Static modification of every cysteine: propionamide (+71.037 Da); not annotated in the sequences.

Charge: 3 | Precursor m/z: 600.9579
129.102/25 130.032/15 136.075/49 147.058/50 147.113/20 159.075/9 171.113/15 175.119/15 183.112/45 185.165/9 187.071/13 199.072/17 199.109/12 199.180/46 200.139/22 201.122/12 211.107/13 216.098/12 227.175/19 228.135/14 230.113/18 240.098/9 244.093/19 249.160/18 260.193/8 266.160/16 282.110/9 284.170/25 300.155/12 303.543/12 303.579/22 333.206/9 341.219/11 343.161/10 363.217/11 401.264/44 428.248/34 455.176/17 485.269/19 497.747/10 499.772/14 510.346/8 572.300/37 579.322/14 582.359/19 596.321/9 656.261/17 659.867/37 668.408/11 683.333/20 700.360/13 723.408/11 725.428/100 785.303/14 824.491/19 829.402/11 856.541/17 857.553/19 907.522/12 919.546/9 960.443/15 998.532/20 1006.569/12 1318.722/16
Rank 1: QVEDMAECVGSALLHK
Reliability: 0.99
Modifications: only the fixed ones
Elemental formula: C75H125N21O26S2
Calculated mass: 1799.8546 Da
Mass error: -1.5 ppm
Matched intensity: 30%
Bond coverage: 8 of 15
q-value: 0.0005
From protein: Long-chain-fatty-acid--CoA ligase (ACSL1, A0AAA9TPD6)
Taxon: Bos taurus
Observed mass: 1799.852 Da
Residues the ladder does not order: Q1-V2, E3-E7, S11-A12
Fragment ions: 129.10 -> y1-H2O, 147.11 -> y1, 200.14 -> a2, 211.11 -> b2-NH3, 216.10 -> int(GSA), 228.14 -> b2, 266.16 -> y2-H2O, 284.17 -> y2, 363.22 -> y7^2, 455.18 -> b4-NH3, 499.77 -> y9^2, 510.35 -> y4, 656.26 -> b6-H2O, 668.41 -> y6, 725.43 -> y7, 785.30 -> b7-H2O, 824.49 -> y8, 998.53 -> y9

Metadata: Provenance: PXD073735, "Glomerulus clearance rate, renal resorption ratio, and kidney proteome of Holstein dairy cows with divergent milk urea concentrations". Species: Bos taurus. Recorded for this sample: strain: German Holstein; material: kidney cortex and medulla; medium: total mixed ration, 15% crude protein. The digestion used trypsin. Data were collected on Q Exactive HF.